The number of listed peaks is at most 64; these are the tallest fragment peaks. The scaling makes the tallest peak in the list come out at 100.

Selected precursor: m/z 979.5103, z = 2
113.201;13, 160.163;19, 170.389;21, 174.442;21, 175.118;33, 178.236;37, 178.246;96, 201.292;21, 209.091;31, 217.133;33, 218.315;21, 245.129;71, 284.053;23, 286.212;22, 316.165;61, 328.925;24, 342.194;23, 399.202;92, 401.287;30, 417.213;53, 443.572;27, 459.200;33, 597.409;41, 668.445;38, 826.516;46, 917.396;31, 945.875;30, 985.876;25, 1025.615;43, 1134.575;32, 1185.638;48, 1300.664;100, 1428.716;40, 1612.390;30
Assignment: (+26)-FAATLQDC(cam)QAGTAPVLIR (prob. 0.90)
Monoisotopic mass: 1957.0091 Da; Explained intensity: 56%; Cleavages seen: 12 of 17; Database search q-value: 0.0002; Observed mass: 1957.006 Da; Residues whose order the peaks leave open: F1-A2, Q9-A10, G11-T12, P14-V15
Ion assignments: 175.118 -> y(1); 401.287 -> y(3); 597.409 -> y(5); 668.445 -> y(6); 826.516 -> y(8); 1025.615 -> y(10); 1185.638 -> y(11); 1300.664 -> y(12); 1428.716 -> y(13); 245.129 -> b(2); 316.165 -> b(3); 417.213 -> b(4); 399.202 -> b(4)-H2O; 217.133 -> a(2)

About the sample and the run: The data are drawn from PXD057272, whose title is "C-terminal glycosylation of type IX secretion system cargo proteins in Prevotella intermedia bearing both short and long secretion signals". Species of origin: Prevotella intermedia ATCC 25611 = DSM 20706. The digest was prepared with trypsin. The instrument in this experiment was Orbitrap Fusion Lumos; ions were fragmented by HCD.